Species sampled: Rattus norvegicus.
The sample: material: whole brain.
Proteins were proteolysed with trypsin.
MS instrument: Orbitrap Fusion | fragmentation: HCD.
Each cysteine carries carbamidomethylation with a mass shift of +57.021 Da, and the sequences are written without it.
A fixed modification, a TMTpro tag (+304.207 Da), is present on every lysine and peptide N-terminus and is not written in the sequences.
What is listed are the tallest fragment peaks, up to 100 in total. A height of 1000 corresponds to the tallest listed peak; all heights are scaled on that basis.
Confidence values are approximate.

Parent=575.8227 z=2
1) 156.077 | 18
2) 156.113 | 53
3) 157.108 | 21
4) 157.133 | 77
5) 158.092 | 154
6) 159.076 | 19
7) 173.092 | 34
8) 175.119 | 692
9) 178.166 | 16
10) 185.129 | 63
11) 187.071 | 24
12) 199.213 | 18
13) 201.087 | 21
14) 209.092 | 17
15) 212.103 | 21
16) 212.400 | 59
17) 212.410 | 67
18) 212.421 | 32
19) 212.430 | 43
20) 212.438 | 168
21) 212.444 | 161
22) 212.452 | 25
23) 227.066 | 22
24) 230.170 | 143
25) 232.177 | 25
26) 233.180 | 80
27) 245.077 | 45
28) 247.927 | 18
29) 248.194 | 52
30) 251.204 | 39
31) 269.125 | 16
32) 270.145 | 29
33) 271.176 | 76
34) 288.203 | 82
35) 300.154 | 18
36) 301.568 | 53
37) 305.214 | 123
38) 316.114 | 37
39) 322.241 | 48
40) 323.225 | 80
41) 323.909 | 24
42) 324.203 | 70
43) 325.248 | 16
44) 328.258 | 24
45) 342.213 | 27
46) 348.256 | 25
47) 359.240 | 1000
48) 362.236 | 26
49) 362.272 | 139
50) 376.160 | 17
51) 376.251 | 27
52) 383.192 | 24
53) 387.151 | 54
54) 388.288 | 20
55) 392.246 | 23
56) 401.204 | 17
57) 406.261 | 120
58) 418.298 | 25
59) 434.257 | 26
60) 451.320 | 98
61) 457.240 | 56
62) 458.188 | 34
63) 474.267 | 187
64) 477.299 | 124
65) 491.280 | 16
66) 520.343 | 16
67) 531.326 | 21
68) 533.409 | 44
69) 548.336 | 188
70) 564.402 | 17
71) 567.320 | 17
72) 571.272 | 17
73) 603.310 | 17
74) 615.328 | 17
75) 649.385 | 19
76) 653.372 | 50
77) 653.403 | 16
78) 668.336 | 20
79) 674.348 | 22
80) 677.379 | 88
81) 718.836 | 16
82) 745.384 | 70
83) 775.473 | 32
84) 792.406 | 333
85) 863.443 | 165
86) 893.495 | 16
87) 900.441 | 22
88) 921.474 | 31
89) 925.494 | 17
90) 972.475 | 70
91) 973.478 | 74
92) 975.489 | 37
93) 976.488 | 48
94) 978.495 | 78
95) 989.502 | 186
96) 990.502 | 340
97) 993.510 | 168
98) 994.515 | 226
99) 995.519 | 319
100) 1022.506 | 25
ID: TAAEDAIR - high, 99%
Chemical formula: C42[13C]7H84N12[15N]2O17; Calculated mass: 1149.6314 Da; Precursor error: -0.5 ppm; Matched intensity: 51%; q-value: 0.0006; Order not fixed by the main ion series: none
Assignments: y1-H2O (157.108) | int(AI-CO) (157.133) | y1-NH3 (158.092) | int(DA-CO) (159.076) | int(AE-CO) (173.092) | y1 (175.119) | int(AI) (185.129) | int(DA) (187.071) | int(AE) (201.087) | int(ED-H2O) (227.066) | int(ED) (245.077) | y2-NH3 (271.176) | y2 (288.203) | int(DAI) (300.154) | tag ion (305.214) | int(AED) (316.114) | y3-NH3 (342.213) | y3 (359.240) | int(AAED) (387.151) | b1 (406.261) | y4-NH3 (457.240) | y4 (474.267) | b2 (477.299) | a3 (520.343) | b3 (548.336) | y5 (603.310) | a4 (649.385) | y6 (674.348) | b4 (677.379) | y7 (745.384) | b5 (792.406) | b6 (863.443)